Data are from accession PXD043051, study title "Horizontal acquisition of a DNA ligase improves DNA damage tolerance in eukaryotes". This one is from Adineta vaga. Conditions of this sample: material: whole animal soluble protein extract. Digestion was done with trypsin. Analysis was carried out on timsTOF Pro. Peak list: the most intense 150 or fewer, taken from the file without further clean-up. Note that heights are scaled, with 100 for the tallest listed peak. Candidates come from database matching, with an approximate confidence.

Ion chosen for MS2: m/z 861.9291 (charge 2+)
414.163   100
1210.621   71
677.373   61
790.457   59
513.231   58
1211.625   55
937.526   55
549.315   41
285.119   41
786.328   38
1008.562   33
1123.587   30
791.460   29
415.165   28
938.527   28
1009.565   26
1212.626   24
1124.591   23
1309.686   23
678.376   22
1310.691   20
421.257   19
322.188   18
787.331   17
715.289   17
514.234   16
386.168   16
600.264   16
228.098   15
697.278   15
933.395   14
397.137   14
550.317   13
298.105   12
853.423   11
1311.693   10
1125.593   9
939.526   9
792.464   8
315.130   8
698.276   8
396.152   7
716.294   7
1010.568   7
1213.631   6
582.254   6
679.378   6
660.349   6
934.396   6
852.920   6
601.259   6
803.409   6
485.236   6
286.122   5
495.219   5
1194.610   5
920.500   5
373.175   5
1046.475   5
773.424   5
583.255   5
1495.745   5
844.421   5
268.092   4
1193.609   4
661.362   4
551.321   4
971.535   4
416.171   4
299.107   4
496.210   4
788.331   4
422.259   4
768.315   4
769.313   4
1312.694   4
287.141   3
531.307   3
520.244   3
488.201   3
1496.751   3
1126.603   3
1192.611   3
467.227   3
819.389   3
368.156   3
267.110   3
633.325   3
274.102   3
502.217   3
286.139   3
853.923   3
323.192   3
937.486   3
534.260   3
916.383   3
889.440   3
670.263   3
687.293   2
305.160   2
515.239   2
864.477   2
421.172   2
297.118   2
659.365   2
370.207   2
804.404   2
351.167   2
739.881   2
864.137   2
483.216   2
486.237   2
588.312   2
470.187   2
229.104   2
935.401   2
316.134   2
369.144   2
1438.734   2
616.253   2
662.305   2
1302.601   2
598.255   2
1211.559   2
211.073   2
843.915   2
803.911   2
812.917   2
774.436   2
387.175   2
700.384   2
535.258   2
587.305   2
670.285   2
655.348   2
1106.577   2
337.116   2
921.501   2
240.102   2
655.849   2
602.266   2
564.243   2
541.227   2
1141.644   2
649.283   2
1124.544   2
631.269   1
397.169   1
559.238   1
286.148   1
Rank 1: (ac)-GQGEVSDAFLQQVFR
Match probability: 99%
Runners-up: none
Modified residues: acetylation on the N-terminus
Cleavages seen: 12 of 14
Precursor neutral mass: 1721.844 Da
Marked peaks:
211.073  b2-NH3
228.098  b2
267.110  b3-H2O
268.092  b3-NH3
274.102  int(SDA)
285.119  b3
286.122  b3 isotope
286.139  int(GEV)
297.118  int(QGE-H2O)
305.160  y2-NH3
315.130  int(QGE)
316.134  int(QGE) isotope
322.188  y2
323.192  y2 isotope
370.207  int(LQQ)
373.175  int(GEVS)
386.168  a4
387.175  a4 isotope
396.152  b4-H2O
397.137  b4-NH3
414.163  b4
415.165  b4 isotope
416.171  b4 2nd isotope
421.172  int(SDAF)
421.257  y3
422.259  y3 isotope
485.236  a5
486.237  a5 isotope
495.219  b5-H2O
513.231  b5
514.234  b5 isotope
515.239  b5 2nd isotope
531.307  y4-H2O
549.315  y4
550.317  y4 isotope
551.321  y4 2nd isotope
582.254  b6-H2O
583.255  b6-H2O isotope
600.264  b6
655.348  y11++
655.849  y11++ isotope
660.349  y5-NH3
677.373  y5
678.376  y5 isotope
679.378  y5 2nd isotope
687.293  a7
697.278  b7-H2O
698.276  b7-H2O isotope
715.289  b7
716.294  b7 isotope
768.315  b8-H2O
769.313  b8-H2O isotope
773.424  y6-NH3
786.328  b8
787.331  b8 isotope
788.331  b8 2nd isotope
790.457  y6
791.460  y6 isotope
792.464  y6 2nd isotope
803.409  y14-H2O++
803.911  y14-H2O++ isotope
852.920  parent-H2O++
853.423  parent-H2O++ isotope
853.923  parent-H2O++ 2nd isotope
920.500  y7-NH3
921.501  y7-NH3 isotope
933.395  b9
934.396  b9 isotope
935.401  b9 2nd isotope
937.526  y7
938.527  y7 isotope
939.526  y7 2nd isotope
1008.562  y8
1009.565  y8 isotope
1010.568  y8 2nd isotope
1046.475  b10
1123.587  y9
1124.591  y9 isotope
1125.593  y9 2nd isotope
1126.603  y9 3rd isotope
1192.611  y10-H2O
1193.609  y10-H2O isotope
1194.610  y10-H2O 2nd isotope
1210.621  y10
1211.625  y10 isotope
1212.626  y10 2nd isotope
1213.631  y10 3rd isotope
1302.601  b12
1309.686  y11
1310.691  y11 isotope
1311.693  y11 2nd isotope
1312.694  y11 3rd isotope
1438.734  y12
1495.745  y13
1496.751  y13 isotope